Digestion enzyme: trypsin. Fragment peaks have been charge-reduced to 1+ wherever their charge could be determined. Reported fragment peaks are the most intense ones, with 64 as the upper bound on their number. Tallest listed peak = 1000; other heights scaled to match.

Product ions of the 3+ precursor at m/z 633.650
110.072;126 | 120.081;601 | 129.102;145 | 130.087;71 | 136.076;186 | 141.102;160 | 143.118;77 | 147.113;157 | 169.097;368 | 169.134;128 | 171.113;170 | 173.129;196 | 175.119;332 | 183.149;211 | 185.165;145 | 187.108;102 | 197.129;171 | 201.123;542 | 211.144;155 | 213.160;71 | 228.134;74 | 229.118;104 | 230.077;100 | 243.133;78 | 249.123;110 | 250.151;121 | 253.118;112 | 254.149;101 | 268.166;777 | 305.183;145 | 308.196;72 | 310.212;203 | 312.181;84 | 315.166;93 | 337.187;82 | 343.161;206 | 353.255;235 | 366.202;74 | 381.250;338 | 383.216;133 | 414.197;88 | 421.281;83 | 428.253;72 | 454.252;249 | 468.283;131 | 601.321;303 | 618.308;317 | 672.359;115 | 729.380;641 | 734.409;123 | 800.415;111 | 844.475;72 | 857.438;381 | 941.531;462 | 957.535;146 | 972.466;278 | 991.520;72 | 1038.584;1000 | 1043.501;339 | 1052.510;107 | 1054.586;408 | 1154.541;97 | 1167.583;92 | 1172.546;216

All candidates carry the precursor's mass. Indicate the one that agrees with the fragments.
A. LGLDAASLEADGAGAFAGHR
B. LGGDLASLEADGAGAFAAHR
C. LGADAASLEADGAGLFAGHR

B, namely LGGDLASLEADGAGAFAAHR. Matched fragment ions of the b and y series: 3 for A, 15 for B and 3 for C.

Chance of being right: 0.99
Peak annotations:
imm H	110.072
imm F	120.081
a2	143.118
b2	171.113
y1	175.119
b3	228.134
int GGD	230.077
y2	312.181
a4	315.166
b4	343.161
y3	383.216
y4	454.252
y5	601.321
y6	672.359
y7	729.380
y8	800.415
y9	857.438
y10	972.466
y11	1043.501
y12-18	1154.541
y12	1172.546